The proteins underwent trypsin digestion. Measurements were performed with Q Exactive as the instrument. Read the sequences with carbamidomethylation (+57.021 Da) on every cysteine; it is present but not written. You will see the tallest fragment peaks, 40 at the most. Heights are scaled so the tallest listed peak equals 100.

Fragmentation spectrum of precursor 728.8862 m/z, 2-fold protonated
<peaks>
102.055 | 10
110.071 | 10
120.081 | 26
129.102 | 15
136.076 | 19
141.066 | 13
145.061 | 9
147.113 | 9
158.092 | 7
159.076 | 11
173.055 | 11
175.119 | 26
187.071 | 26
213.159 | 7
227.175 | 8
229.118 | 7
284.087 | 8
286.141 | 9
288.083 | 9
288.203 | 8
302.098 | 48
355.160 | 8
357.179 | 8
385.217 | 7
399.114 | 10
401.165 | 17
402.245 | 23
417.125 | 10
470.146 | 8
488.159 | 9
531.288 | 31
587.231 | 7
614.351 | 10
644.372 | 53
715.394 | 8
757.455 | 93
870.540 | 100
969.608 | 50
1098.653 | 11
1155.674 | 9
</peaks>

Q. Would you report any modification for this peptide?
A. Yes. On the peptide: deamidation on N3.

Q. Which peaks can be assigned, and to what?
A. 102.055 (imm E) | 145.061 (N[Deamidated]G-28 internal) | 158.092 (y1-17) | 159.076 (a2) | 173.055 (N[Deamidated]G internal) | 175.119 (y1) | 187.071 (b2) | 213.159 (VI internal) | 227.175 (IL internal) | 229.118 (EV internal) | 284.087 (b3-18) | 286.141 (GEV internal) | 288.083 (DN[Deamidated]G internal) | 288.203 (y2) | 302.098 (b3) | 357.179 (LEN internal) | 385.217 (y3-17) | 401.165 (N[Deamidated]GEV internal) | 402.245 (y3) | 417.125 (DN[Deamidated]GE internal) | 488.159 (b5) | 531.288 (y4) | 587.231 (b6) | 644.372 (y5) | 757.455 (y6) | 870.540 (y7) | 969.608 (y8) | 1098.653 (y9) | 1155.674 (y10)

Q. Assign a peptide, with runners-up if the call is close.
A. ADN[Deamidated]GEVILLENLR (prob. 0.99)

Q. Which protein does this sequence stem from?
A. Phosphoglycerate kinase (pgk-1, P38667), residues 111 to 123.

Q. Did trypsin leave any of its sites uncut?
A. Count: 0.

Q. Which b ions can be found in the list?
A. b2, b3, b5 and b6.

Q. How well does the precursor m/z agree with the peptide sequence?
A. Calc. m/z 728.8857, error +0.6 ppm.